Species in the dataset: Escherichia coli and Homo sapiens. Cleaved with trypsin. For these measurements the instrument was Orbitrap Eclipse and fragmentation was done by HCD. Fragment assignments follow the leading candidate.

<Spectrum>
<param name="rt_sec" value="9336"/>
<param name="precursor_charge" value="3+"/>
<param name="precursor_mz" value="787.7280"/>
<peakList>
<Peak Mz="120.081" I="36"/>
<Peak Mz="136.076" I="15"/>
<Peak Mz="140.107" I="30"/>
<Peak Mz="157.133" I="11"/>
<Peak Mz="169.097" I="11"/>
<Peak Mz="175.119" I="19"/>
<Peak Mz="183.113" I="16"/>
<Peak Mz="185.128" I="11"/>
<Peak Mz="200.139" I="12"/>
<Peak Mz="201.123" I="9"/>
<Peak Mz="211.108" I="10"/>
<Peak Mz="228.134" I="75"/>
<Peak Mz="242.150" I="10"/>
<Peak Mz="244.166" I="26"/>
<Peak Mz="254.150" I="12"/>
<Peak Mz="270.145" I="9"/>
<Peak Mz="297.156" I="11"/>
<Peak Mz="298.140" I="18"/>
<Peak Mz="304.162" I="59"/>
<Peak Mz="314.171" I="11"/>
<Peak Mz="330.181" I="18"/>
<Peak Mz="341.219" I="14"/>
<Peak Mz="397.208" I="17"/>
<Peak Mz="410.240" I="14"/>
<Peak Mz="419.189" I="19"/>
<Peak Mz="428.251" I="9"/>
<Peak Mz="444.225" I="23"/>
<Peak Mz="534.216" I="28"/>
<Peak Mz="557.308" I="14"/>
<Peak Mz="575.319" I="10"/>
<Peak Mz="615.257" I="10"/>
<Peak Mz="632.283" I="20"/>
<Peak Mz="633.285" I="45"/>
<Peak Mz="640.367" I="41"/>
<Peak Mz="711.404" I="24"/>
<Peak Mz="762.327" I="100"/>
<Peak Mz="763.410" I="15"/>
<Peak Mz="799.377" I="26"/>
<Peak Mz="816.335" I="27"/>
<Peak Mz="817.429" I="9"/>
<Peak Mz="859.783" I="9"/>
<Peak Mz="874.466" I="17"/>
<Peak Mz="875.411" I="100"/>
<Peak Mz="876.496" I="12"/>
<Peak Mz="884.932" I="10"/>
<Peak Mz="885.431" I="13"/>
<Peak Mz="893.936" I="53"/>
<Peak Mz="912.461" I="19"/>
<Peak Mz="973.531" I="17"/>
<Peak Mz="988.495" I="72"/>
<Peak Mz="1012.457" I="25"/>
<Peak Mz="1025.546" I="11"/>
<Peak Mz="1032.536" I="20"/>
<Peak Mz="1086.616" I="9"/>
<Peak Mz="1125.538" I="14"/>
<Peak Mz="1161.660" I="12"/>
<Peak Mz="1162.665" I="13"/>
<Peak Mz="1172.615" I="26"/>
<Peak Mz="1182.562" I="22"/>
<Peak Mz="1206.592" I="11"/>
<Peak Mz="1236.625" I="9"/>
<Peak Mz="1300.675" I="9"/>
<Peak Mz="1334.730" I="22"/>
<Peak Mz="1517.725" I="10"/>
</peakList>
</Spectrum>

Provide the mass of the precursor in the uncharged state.
The m/z less the proton mass (1.00728), all multiplied by 3, is 2360.162 Da.

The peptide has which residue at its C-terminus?
R (arginine).

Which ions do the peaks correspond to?
175.119 (y(1)) | 304.162 (y(2)) | 419.189 (y(3)) | 534.216 (y(4)) | 633.285 (y(5)) | 762.327 (y(6)) | 875.411 (y(7)) | 988.495 (y(8)) | 1172.615 (y(9)) | 1300.675 (y(10)) | 1517.725 (y(12)) | 893.936 (y(15)++) | 228.134 (b(2)) | 341.219 (b(3)) | 428.251 (b(4)) | 575.319 (b(5)) | 884.932 (y(15)-H2O++) | 885.431 (y(15)-NH3++) | 211.108 (b(2)-NH3) | 410.240 (b(4)-H2O) | 557.308 (b(5)-H2O) | 200.139 (a(2)) | 169.097 (internal-PA) | 183.113 (internal-IS-H2O) | 201.123 (internal-IS) | 270.145 (internal-PAT) | 615.257 (internal-PATGC[Carbamidomethyl]Q) | 120.081 (F immonium)

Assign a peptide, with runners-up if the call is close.
LNISFPATGC[Carbamidomethyl]QK[Propionyl]LIEVDDER
Match confidence: strong